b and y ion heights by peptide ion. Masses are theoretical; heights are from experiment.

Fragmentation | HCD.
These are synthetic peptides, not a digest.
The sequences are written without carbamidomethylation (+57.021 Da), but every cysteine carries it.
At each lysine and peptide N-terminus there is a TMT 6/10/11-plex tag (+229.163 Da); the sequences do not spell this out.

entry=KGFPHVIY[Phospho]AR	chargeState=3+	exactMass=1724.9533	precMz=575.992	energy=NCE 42
           mass/charge Relative intensity [%]             assignment
====================================================================
               175.119                    100                     y1
               246.156                      7                     y2
               322.728                     12                  b2^2+
               396.263                     36                  b3^2+
               419.702                      7                  y6^2+
               444.789                      5                  b4^2+
               468.229                      3                  y7^2+
               489.186                      6                     y3
               513.318                     42                  b5^2+
               562.853                     10                  b6^2+
               602.270                     23                     y4
               644.450                      5                     b2
               701.338                     26                     y5
               791.518                      4                     b3
               838.397                     10                     y6
               935.450                     13                     y7

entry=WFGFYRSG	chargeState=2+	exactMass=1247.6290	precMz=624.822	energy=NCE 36
           mass/charge Relative intensity [%]             assignment
====================================================================
               163.071                     31                     y2
               319.172                      9                     y3
               416.250                     60                     b1
               482.236                     10                     y4
               543.790                     49                  b6^2+
               563.318                     24                     b2
               587.306                      7                  b7^2+
               620.339                     68                     b3
               629.304                      7                     y5
               686.326                     36                     y6
               767.408                    100                     b4
               833.394                     65                     y7
               930.471                     26                     b5

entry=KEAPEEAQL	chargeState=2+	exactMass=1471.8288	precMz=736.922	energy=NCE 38
           mass/charge Relative intensity [%]             assignment
====================================================================
               132.102                      3                     y1
               260.160                      6                     y2
               331.198                      2                     y3
               442.784                      7                  b4^2+
               507.305                     42                  b5^2+
               571.827                    100                  b6^2+
               587.428                      8                     b1
               607.345                     59                  b7^2+
               671.374                     36                  b8^2+
               686.336                      3                     y6
               716.471                     13                     b2
               787.508                     14                     b3
              1013.603                      5                     b5
              1142.646                     11                     b6
              1213.683                      7                     b7

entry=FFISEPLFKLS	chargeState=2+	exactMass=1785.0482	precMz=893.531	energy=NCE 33
           mass/charge Relative intensity [%]             assignment
====================================================================
               377.239                     82                     b1
               524.307                     73                     b2
               576.392                     31                     y3
               637.391                     61                     b3
               723.460                     24                     y4
               724.423                     33                     b4
               784.468                     86                  b9^2+
               841.010                     70                 b10^2+
               853.466                     81                     b5
               933.597                    100                     y6
              1149.672                     56                     y8
              1262.756                     24                     y9
              1409.824                     17                    y10

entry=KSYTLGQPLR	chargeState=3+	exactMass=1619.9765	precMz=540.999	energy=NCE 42
           mass/charge Relative intensity [%]             assignment
====================================================================
               175.119                    100                     y1
               288.203                      5                     y2
               294.218                     14                  b1^2+
               337.734                     19                  b2^2+
               385.256                     26                     y3
               419.265                     30                  b3^2+
               469.789                     74                  b4^2+
               513.314                      4                     y4
               526.331                     38                  b5^2+
               554.842                     63                  b6^2+
               570.336                     24                     y5
               587.428                      7                     b1
               618.871                     39                  b7^2+
               674.460                      5                     b2
               683.420                     21                     y6
               784.468                     21                     y7
               837.523                      3                     b3
               938.571                      6                     b4
               947.531                      7                     y8
              1034.563                     18                     y9
              1051.655                      3                     b5
              1108.677                      6                     b6
              1236.735                      6                     b7

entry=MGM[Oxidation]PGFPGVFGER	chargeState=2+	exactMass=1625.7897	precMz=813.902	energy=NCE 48
           mass/charge Relative intensity [%]             assignment
====================================================================
               175.119                     93                     y1
               304.162                     10                     y2
               361.211                     57                     b1
               418.232                    100                     b2
               508.251                     12                     y4
               565.268                     14                     b3
               607.320                      5                     y5
               664.341                      6                     y6
               719.342                      7                     b5
               761.394                     24                     y7
               866.410                      2                     b6
               908.462                      3                     y8
               965.484                      3                     y9
              1020.484                      3                     b8
              1062.537                     15                    y10

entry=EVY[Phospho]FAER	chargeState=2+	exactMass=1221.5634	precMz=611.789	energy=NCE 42
           mass/charge Relative intensity [%]             assignment
====================================================================
               175.119                    100                     y1
               304.162                     18                     y2
               359.213                     38                     b1
               375.199                      7                     y3
               458.281                     39                     b2
               522.267                      9                     y4
               701.311                     43                     b3
               765.297                      4                     y5
               848.379                     27                     b4
               864.365                     11                     y6
               919.416                     14                     b5
              1048.459                     10                     b6

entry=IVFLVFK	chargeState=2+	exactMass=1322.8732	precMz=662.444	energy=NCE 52
           mass/charge Relative intensity [%]             assignment
====================================================================
               343.254                    100                     b1
               376.276                     27                     y1
               442.323                     63                     b2
               523.344                     22                     y2
               589.391                     37                     b3
               622.413                      7                     y3
               702.475                      8                     b4
               735.497                      3                     y4
               801.544                      1                     b5

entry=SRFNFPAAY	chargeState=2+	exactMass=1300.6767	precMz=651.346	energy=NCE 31
           mass/charge Relative intensity [%]             assignment
====================================================================
               182.081                     22                     y1
               253.118                     16                     y2
               317.202                      1                     b1
               324.155                      1                     y3
               367.711                     10                  b4^2+
               421.208                     21                     y4
               441.245                     19                  b5^2+
               473.303                      3                     b2
               489.772                     52                  b6^2+
               525.290                    100                  b7^2+
               560.809                     82                  b8^2+
               568.277                      4                     y5
               620.372                      2                     b3
               734.415                      9                     b4
               881.483                     18                     b5
               978.536                      1                     b6
               985.489                      1                     y8
              1049.573                     13                     b7
              1120.610                      6                     b8

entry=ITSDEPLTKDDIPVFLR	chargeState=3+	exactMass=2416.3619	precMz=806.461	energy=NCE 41
           mass/charge Relative intensity [%]             assignment
====================================================================
               175.119                     85                     y1
               288.203                     12                     y2
               316.200                      1                  y5^2+
               343.254                     57                     b1
               435.271                     11                     y3
               444.302                     20                     b2
               531.334                      9                     b3
               534.340                      3                     y4
               631.393                     44                     y5
               646.361                     77                     b4
               666.398                      4                  y9^2+
               716.922                      7                 y10^2+
               722.427                      3                  b9^2+
               744.477                    100                     y6
               773.464                      2                 y11^2+
               775.404                     46                     b5
               779.940                      8                 b10^2+
               821.990                     17                 y12^2+
               837.454                     63                 b11^2+
               859.504                     29                     y7
               872.456                      5                     b6
               886.511                      7                 y13^2+
               893.996                     11                 b12^2+
               942.522                      4                 b13^2+
               944.025                      1                 y14^2+
               974.531                      8                     y8
               985.540                      6                     b7
               987.541                      2                 y15^2+
               992.056                      2                 b14^2+
              1038.065                      5                 y16^2+
              1086.588                      2                     b8
              1122.132                      2                 b16^2+
              1432.836                      2                    y10
              1545.920                      1                    y11
              1642.973                      2                    y12

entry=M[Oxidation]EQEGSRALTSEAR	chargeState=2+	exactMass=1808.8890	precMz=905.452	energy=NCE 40
           mass/charge Relative intensity [%]             assignment
====================================================================
               175.119                     58                     y1
               246.156                    100                     y2
               375.199                      6                     y3
               452.254                      6                  y8^2+
               462.231                      8                     y4
               524.281                     15                 y10^2+
               563.278                      9                     y5
               652.831                     16                 y12^2+
               676.362                      9                     y6
               717.353                     11                 y13^2+
               747.400                     16                     y7
              1047.554                      8                    y10

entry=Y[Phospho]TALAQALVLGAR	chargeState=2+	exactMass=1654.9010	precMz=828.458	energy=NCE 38
           mass/charge Relative intensity [%]             assignment
====================================================================
               175.119                     93                     y1
               246.156                     13                     y2
               303.178                     50                     y3
               416.262                     56                     y4
               473.200                     74                     b1
               515.330                     32                     y5
               574.248                     42                     b2
               628.414                     25                     y6
               645.285                     70                     b3
               699.451                     37                     y7
               758.369                    100                     b4
               827.510                     42                     y8
               829.406                     75                     b5
               898.547                     69                     y9
               957.464                     40                     b6
              1011.631                     35                    y10
              1028.502                     55                     b7
              1082.668                     42                    y11
              1141.586                     32                     b8
              1183.716                     56                    y12
              1240.654                     19                     b9
              1353.738                      6                    b10
              1410.760                      2                    b11
              1481.797                     15                    b12

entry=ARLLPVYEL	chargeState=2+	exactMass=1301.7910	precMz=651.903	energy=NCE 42
           mass/charge Relative intensity [%]             assignment
====================================================================
               132.102                     16                     y1
               261.145                      3                     y2
               301.207                      3                     b1
               342.242                     24                  b4^2+
               390.768                    100                  b5^2+
               424.208                      2                     y3
               440.303                     59                  b6^2+
               457.308                     16                     b2
               521.834                     26                  b7^2+
               570.393                      8                     b3
               586.355                     14                  b8^2+
               620.329                      4                     y5
               683.477                     14                     b4
               780.529                      7                     b5
               879.598                     24                     b6
              1042.661                      5                     b7
              1171.704                      2                     b8

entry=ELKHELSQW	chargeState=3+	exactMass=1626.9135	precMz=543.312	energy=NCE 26
           mass/charge Relative intensity [%]             assignment
====================================================================
               205.097                     22                     y1
               333.156                      8                     y2
               359.213                      1                     b1
               415.281                      7                  b3^2+
               420.188                      6                     y3
               472.297                      1                     b2
               483.810                     25                  b4^2+
               533.272                      2                     y4
               548.332                     75                  b5^2+
               604.874                     90                  b6^2+
               648.390                     77                  b7^2+
               712.419                    100                  b8^2+
               799.373                      1                     y6